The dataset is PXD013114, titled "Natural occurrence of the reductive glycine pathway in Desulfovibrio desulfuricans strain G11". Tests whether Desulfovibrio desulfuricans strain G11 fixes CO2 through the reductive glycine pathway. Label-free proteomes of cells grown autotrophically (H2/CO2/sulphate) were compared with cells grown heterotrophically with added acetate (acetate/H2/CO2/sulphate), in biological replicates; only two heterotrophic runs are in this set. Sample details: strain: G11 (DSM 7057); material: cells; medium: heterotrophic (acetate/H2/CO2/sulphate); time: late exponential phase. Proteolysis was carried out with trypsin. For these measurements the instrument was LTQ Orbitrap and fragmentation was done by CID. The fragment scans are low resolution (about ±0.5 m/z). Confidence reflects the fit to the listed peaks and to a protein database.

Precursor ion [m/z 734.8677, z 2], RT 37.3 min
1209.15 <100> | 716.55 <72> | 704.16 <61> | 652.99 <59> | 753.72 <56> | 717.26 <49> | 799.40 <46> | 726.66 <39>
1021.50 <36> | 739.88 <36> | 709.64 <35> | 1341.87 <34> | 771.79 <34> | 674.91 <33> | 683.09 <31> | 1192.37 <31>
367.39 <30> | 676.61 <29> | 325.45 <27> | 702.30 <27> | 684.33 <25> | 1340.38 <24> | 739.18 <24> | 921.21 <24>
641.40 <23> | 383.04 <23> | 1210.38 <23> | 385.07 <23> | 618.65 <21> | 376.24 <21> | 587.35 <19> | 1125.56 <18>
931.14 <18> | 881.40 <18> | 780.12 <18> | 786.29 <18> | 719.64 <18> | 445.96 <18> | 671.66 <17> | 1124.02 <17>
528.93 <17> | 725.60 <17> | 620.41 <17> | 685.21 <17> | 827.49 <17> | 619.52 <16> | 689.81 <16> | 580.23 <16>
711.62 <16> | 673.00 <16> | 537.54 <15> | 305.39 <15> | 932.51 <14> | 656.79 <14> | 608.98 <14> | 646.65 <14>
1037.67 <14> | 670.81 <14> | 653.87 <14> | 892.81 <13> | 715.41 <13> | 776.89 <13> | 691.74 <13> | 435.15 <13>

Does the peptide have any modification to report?
Nope.

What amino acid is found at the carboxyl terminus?
Lysine, written K.

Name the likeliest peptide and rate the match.
KTDSNGNTIYDIK
Assignment confidence: 0.95
Runners-up: none

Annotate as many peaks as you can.
b5-NH3 528.93, y11²⁺ 620.41, y12²⁺ 670.81, b7 717.26, prec-H2O²⁺ 725.60, prec-NH3²⁺ 726.66, b9 931.14, b11-NH3 1192.37, b11 1209.15, y12 1340.38

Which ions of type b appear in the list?
b7, b9 and b11.

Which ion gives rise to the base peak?
The peak at m/z 1209.15 belongs to b11, i.e. the first 11 residues (KTDSNGNTIYD), charge 1+.

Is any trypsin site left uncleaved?
Number missed: 1, directly after K1.

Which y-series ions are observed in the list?
y11 and y12.